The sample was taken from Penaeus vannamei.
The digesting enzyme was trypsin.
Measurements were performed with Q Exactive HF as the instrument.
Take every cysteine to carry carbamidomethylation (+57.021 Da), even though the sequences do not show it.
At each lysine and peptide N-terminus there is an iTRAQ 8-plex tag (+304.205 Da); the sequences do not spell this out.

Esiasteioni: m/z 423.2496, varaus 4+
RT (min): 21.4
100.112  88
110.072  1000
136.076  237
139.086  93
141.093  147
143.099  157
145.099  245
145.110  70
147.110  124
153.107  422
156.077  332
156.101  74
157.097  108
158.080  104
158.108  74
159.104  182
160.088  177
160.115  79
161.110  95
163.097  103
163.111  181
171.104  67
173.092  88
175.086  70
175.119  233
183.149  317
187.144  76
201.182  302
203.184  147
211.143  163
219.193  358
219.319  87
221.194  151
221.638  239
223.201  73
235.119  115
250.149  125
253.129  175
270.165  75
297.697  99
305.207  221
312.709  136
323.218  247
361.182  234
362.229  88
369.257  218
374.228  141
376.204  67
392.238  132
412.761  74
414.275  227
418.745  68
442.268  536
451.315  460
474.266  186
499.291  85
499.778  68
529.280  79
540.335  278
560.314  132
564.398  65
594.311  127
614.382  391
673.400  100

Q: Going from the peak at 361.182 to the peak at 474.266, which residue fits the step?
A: It works out to 113.084, which fits leucine or isoleucine (L/I) (residue mass 113.084).

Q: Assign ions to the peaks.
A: Imm-H at 110.07 | b4^2 at 540.34 | y3 at 361.18 | y1 at 175.12 | b1^2 at 369.26 | y4 at 474.27 | p-H2O^4 at 418.75

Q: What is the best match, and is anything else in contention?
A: KINDHLGER (0.98)

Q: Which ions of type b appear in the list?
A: b1 and b4.

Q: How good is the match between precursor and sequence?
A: Error in ppm: -5.3 (calculated m/z 423.2519).

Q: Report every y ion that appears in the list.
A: y1, y3 and y4.